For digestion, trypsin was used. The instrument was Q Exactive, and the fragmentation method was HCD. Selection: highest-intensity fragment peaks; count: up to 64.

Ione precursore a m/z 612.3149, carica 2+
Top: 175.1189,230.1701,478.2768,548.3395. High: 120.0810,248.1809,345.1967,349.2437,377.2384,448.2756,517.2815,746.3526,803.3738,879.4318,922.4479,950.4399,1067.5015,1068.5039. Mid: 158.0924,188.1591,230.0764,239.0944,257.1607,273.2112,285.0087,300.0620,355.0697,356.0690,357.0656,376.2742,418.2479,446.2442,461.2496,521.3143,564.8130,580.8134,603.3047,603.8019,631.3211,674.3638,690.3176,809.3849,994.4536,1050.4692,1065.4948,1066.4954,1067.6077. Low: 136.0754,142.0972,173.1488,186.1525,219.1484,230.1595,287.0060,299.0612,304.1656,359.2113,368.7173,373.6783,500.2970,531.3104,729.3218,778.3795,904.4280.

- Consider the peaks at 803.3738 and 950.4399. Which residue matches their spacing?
  For a gap of 147.0661, the match is phenylalanine (F), with residue mass 147.0684.

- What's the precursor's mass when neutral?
  Result 1222.615 Da; calc: (m/z − 1.00728) × 2.

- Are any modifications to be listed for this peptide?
  Yes. What should be reported: a TMT 6/10/11-plex tag on the N-terminus.

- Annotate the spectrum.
  175.1189: y1 +R
478.2768: y4 +GFV
778.3795: y7 +AND
879.4318: y8 +T
345.1967: b1 +[TMT6plex]-D
446.2442: b2 +T
517.2815: b3 +A
631.3211: b4 +N
746.3526: b5 +D
803.3738: b6 +G
950.4399: b7 +F
158.0924: y1-NH3
257.1607: y2-NH3
461.2496: y4-NH3
690.3176: y6-NH3
729.3218: b5-NH3
418.2479: a2
922.4479: a7
603.3047: precursor-H2O^2+
603.8019: precursor-NH3^2+
230.0764: internal-ND
304.1656: internal-GFV
120.0810: F immonium
230.1701: whole tag

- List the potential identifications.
  1) [TMT6plex]-DTANDGFVR (very strong, 99%)

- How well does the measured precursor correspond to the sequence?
  The calculated m/z equals 612.3145; accordingly, the error equals +0.6 ppm.

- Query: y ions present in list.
  y1, y4, y7 and y8.